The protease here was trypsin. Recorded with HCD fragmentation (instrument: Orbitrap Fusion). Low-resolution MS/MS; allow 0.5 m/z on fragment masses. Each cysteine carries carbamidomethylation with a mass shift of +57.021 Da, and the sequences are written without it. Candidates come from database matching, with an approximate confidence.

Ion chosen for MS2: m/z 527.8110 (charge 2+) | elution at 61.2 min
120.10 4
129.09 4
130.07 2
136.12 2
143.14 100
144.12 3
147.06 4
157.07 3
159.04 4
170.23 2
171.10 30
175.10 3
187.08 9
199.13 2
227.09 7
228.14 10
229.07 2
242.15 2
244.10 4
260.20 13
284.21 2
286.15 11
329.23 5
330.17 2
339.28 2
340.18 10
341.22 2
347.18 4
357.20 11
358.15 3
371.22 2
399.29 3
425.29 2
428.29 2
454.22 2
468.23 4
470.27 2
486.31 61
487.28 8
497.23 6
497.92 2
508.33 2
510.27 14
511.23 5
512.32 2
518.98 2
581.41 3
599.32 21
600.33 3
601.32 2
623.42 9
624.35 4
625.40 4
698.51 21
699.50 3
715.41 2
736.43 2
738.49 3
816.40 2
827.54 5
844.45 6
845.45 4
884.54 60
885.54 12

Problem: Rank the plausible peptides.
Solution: AVGEVLPELK, near certain

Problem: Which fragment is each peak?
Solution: 147.06 y1, 260.20 y2, 486.31 y4, 599.32 y5, 698.51 y6, 827.54 y7, 884.54 y8, 171.10 b2, 228.14 b3, 357.20 b4, 129.09 y1-H2O, 371.22 y3-H2O, 468.23 y4-H2O, 581.41 y5-H2O, 339.28 b4-H2O, 340.18 b4-NH3, 143.14 a2, 329.23 a4, 358.15 b4 13C, 487.28 y4 13C, 600.33 y5 13C, 699.50 y6 13C, 885.54 y8 13C

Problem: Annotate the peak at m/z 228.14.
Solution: The peak at m/z 228.14 is the ion b3, which here means the first 3 residues (AVG), charge 1+.

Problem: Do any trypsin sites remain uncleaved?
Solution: There are none.